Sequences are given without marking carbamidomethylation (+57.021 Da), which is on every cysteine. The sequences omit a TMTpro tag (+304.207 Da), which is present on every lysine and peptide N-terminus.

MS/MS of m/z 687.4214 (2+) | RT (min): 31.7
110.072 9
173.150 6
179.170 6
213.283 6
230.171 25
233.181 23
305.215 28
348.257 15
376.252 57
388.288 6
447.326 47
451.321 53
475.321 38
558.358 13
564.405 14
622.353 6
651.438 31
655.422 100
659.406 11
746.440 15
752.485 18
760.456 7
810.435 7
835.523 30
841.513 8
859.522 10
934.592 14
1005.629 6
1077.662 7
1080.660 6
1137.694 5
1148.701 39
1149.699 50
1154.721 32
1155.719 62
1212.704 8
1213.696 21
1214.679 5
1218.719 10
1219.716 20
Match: AVM(+15.99)TSIK
Assignment confidence: near certain, 99%
Modifications: oxidation on M3
Molecular formula: C48[13C]14H110N10[15N]4O17S
Mass error: +2.7 ppm
Intensity explained: 58%
Backbone bonds with an ion: 6 of 6
Protein match: Isoleucine--tRNA ligase, cytoplasmic (IARS1, P41252)
Position in protein: 911-917
Order not fixed by the main ion series: none
Interpreted peaks:
p-64^2: 655.42
b1: 376.25
y1: 451.32
a2: 447.33
b2: 475.32
y3: 651.44
y5-64: 835.52
intact tag: 305.22
y4: 752.49
a1: 348.26
b5-64: 746.44
y6-64: 934.59
y2: 564.41
b3-64: 558.36
b4-64: 659.41
b6-64: 859.52
b5: 810.44
b3: 622.35

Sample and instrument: The sample was prepared from Homo sapiens. Sample conditions: material: cells; health: childhood B cell precursor acute lymphoblastic leukemia; extract: soluble protein after heat treatment; fraction: 56. The protein sample was treated with trypsin for digestion. Note that the data were acquired on Q Exactive HF with HCD fragmentation.